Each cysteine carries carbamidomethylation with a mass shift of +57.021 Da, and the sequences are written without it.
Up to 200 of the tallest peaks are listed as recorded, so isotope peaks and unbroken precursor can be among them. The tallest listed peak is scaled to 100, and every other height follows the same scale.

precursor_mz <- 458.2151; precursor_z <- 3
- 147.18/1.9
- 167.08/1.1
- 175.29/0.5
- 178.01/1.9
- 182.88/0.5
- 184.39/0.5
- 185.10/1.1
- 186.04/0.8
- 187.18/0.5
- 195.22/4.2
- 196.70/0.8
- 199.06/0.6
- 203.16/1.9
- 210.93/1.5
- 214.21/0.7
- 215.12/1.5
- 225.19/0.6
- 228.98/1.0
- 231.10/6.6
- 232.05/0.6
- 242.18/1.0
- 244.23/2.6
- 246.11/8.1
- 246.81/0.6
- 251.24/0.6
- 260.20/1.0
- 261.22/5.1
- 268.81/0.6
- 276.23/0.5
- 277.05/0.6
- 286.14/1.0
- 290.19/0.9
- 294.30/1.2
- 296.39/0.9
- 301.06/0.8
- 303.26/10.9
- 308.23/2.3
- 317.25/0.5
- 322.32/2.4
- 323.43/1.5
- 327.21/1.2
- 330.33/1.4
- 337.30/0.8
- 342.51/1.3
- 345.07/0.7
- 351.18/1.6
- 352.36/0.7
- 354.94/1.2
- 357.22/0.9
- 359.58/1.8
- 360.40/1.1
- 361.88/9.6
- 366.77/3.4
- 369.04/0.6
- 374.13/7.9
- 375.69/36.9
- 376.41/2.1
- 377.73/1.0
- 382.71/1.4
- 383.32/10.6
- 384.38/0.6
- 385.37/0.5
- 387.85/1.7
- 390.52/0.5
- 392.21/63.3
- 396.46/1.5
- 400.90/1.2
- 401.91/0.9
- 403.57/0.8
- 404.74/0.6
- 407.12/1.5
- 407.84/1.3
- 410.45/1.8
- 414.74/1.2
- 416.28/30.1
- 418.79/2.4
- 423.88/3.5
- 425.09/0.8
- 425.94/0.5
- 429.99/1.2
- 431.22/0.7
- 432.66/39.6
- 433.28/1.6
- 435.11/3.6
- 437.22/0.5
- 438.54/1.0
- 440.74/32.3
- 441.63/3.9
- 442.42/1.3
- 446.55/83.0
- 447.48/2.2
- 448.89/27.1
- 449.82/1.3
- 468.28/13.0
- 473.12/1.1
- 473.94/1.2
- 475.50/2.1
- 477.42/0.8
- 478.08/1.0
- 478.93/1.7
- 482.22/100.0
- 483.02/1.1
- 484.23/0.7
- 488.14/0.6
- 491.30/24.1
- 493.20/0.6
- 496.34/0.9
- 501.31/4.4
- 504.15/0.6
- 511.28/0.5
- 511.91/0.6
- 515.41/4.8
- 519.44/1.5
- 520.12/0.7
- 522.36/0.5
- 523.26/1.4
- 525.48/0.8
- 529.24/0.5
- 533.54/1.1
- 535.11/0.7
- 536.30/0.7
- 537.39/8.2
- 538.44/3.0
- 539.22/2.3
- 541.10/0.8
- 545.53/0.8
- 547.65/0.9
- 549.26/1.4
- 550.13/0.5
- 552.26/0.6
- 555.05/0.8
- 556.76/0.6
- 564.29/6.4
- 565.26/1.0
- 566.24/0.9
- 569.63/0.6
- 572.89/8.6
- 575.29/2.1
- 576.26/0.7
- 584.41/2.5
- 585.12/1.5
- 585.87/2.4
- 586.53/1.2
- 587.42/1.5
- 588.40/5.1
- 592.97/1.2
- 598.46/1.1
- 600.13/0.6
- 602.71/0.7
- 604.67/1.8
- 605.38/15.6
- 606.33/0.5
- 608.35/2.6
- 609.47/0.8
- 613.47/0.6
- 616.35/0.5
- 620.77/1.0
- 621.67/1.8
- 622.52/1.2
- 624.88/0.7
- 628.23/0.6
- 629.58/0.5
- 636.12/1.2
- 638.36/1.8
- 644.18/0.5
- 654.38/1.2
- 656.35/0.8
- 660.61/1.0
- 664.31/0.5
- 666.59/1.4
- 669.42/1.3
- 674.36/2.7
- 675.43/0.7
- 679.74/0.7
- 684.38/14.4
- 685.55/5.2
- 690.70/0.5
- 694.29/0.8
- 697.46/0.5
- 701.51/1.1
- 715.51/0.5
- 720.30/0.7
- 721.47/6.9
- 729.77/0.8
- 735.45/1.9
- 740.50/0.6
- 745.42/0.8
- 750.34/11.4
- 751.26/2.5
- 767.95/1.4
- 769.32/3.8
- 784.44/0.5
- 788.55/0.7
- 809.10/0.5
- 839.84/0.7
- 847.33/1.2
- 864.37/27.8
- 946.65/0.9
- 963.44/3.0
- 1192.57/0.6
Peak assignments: 244.23 = y2-NH3+; 246.11 = y4++; 261.22 = y2+; 303.26 = y5++; 374.13 = y3-H2O+; 375.69 = b6-H2O++; 392.21 = y3+; 432.66 = b7-H2O++; 482.22 = b8-H2O++; 491.30 = y4+; 572.89 = y9++; 588.40 = y5-NH3+; 605.38 = y5+; 606.33 = y5+ isotope; 750.34 = b6-H2O+; 751.26 = b6-H2O+ isotope; 864.37 = b7-H2O+; 963.44 = b8-H2O+
First choice: EVSHEWNVMNK
Confidence in the match: 0.99
PTMs: none
Molecular formula: C59H89N17O19S

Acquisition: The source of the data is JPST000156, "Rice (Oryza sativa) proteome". In terms of species, the sample is from Oryza sativa. The sample: material: undifferentiated cultured cells; extract: tryptic digest. The protease here was trypsin. The peptides were measured on LTQ Orbitrap. Fragment m/z values are accurate only to about 0.5.